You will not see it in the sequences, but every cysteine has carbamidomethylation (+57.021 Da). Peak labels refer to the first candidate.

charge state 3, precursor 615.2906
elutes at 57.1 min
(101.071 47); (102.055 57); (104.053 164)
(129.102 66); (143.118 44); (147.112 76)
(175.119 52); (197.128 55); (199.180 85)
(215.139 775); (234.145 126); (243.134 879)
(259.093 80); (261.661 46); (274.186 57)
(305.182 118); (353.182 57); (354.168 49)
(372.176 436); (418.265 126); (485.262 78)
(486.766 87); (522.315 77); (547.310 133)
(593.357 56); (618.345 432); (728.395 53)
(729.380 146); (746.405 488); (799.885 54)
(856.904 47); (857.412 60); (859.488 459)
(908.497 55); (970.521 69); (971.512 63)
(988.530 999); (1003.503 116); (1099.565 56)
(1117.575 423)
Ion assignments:
y1: 175.119
y4: 522.315
y4++: 261.661
y5: 593.357
y8: 908.497
y13++: 799.885
y14++: 856.904
Imm-E: 102.055
Imm-M: 104.053
y14++ iso1: 857.412
Candidate: MNYNFHESLDAPIHR
Confidence: 90%
Modified residues: none; Monoisotopic mass: 1842.8472 Da; Mass error: +1.5 ppm; Intensity explained: 9%; Backbone bonds with an ion: 6 of 14; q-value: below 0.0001; Measured neutral mass: 1842.850 Da; Order taken from the database: Y3-E7, S8-D10, P12-H14
Probable second peptide in the scan: IEELQAELASK/2 at m/z 615.83, with y1 147.112, y2 234.145, b2 243.134, y3 305.182, b3 372.176, y4 418.265, b4 485.262, y5 547.310, y6 618.345, y7 746.405, y8 859.488, y9 988.530, y10 1117.575

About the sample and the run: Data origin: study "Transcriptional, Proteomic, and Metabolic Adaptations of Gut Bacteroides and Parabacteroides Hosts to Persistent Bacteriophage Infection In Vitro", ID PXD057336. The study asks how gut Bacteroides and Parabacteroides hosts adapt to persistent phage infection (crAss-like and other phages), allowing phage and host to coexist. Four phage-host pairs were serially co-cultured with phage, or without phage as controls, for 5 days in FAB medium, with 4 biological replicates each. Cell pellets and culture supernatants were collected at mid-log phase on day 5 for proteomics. The protease used was trypsin. Acquisition details: instrument Orbitrap Exploris 480, fragmentation HCD.